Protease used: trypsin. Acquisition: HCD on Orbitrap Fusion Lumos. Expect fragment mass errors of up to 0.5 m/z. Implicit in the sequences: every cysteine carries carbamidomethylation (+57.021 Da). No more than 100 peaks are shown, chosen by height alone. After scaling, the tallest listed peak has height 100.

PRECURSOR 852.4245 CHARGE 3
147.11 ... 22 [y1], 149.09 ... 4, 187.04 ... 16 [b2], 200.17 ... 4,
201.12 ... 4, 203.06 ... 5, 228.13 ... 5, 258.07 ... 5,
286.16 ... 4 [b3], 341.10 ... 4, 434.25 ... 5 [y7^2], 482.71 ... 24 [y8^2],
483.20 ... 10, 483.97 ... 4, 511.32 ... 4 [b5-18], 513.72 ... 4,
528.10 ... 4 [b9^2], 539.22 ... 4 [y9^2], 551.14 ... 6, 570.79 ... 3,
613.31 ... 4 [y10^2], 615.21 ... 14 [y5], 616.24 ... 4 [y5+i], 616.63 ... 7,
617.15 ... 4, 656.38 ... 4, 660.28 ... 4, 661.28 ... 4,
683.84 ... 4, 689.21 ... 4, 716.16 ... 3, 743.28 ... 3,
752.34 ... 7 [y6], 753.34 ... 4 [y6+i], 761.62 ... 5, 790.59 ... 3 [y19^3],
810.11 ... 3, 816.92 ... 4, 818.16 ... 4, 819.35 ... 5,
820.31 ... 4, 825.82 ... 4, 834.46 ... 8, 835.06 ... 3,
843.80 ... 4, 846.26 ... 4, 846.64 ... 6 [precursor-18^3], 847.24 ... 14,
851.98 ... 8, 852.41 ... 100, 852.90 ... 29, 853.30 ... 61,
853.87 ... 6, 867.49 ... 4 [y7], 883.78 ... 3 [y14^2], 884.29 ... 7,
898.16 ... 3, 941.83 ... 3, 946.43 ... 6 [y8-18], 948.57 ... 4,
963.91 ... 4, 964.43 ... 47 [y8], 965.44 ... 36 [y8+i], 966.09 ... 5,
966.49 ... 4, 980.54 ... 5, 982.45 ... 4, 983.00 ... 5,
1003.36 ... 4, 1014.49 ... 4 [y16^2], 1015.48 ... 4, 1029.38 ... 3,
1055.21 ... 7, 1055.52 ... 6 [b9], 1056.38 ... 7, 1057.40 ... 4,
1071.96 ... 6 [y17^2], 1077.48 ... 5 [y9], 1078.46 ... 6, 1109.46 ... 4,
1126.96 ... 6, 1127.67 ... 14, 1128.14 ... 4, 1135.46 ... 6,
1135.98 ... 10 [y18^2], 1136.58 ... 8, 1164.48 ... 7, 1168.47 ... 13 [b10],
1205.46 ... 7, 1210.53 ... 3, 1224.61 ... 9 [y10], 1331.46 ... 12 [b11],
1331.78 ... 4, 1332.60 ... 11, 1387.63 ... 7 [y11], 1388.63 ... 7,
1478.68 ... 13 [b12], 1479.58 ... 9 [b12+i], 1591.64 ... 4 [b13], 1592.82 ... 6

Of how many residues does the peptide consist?
21 residues.

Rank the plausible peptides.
{"DAVQDFLHEIYFLPDHPELEK": "secure"}